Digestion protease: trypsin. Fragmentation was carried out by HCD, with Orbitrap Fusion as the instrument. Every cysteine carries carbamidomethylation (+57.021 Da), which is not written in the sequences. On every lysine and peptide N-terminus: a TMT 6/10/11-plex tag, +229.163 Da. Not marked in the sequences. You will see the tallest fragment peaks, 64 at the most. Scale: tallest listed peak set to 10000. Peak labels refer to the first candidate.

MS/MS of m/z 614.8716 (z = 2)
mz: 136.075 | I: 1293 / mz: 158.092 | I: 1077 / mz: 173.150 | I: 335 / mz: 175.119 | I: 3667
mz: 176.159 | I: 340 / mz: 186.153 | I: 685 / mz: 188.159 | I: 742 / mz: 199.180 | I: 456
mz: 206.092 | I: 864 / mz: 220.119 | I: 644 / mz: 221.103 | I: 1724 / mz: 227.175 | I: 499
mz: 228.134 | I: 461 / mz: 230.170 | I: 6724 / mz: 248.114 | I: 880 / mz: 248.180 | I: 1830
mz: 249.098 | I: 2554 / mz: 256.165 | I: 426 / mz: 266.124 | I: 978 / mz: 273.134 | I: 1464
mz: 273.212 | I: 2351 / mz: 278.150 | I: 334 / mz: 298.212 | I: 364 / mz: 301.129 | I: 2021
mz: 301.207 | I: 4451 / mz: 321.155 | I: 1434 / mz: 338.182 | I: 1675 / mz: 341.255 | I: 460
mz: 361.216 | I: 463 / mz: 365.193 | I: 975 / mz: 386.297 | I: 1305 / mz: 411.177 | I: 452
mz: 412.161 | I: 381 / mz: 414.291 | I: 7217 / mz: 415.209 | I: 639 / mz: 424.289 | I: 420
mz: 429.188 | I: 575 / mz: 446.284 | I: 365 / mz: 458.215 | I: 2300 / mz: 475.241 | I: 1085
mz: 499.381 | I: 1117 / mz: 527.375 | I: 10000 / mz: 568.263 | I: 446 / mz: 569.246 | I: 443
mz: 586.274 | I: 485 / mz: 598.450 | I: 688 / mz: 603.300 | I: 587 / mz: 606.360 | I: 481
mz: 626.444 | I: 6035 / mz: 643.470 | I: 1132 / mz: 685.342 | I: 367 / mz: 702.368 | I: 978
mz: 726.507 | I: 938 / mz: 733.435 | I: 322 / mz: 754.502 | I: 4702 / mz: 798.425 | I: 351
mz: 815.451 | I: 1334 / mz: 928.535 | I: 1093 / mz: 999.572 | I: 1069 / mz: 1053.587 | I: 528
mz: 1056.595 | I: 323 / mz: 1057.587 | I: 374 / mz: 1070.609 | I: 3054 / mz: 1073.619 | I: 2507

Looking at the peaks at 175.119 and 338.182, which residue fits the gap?
They sit 163.063 apart, and that matches tyrosine (Y) (residue mass 163.063).

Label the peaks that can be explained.
175.119 y1, 338.182 y2, 475.241 y3, 603.300 y4, 702.368 y5, 815.451 y6, 928.535 y7, 301.207 b1, 414.291 b2, 527.375 b3, 626.444 b4, 754.502 b5, 446.284 b6^2, 158.092 y1-NH3, 321.155 y2-NH3, 458.215 y3-NH3, 586.274 y4-NH3, 685.342 y5-NH3, 798.425 y6-NH3, 273.212 a1, 386.297 a2, 499.381 a3, 598.450 a4, 726.507 a5, 606.360 prec-NH3^2, 199.180 int. LL-CO, 227.175 int. LL, 228.134 int. VQ, 266.124 int. QH, 273.134 int. HY-CO, 301.129 int. HY, 365.193 int. VQH, 429.188 int. QHY, 136.075 imm Y, 230.170 tag ion

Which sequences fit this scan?
ALLVQHYR (confidence 0.99)

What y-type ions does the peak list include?
y1, y2, y3, y4, y5, y6 and y7.

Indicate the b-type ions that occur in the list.
b1, b2, b3, b4, b5 and b6.

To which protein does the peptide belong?
UDP-N-acetylhexosamine pyrophosphorylase-like protein 1 (Uap1l1, B5DEH4), residues 426 to 433; it is shared, with other genes numbering 1.